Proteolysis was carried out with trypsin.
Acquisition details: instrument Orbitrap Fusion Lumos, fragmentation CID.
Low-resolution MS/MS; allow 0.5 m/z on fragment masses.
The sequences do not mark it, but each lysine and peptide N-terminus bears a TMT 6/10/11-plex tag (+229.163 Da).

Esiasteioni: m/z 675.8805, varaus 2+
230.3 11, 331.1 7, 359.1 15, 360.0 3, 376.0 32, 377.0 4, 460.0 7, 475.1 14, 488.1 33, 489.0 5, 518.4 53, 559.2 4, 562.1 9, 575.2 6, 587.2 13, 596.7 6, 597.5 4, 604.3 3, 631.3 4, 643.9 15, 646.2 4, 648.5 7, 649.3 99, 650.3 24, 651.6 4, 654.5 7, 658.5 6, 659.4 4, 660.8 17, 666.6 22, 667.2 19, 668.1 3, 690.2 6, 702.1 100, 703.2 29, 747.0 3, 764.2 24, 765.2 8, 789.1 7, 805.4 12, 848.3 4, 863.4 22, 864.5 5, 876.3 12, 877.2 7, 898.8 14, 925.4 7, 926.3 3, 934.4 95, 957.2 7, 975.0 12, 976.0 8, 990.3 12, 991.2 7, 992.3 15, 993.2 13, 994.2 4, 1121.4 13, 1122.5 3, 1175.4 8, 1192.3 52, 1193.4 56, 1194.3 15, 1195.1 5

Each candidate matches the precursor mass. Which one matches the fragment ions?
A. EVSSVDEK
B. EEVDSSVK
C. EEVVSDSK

Answer: B
b and y ions with a match: 5 for A, 14 for B and 8 for C.

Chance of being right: 0.99
Matched peaks:
331.1  a(1)
359.1  b(1)
360.0  b(1) iso1
376.0  y(1)
377.0  y(1) iso1
460.0  a(2)
475.1  y(2)
488.1  b(2)
489.0  b(2) iso1
559.2  a(3)
562.1  y(3)
587.2  b(3)
631.3  y(4)-H2O
649.3  y(4)
650.3  y(4) iso1
666.6  prec-H2O(2+)
702.1  b(4)
703.2  b(4) iso1
764.2  y(5)
765.2  y(5) iso1
789.1  b(5)
848.3  a(6)
863.4  y(6)
864.5  y(6) iso1
876.3  b(6)
877.2  b(6) iso1
957.2  b(7)-H2O
992.3  y(7)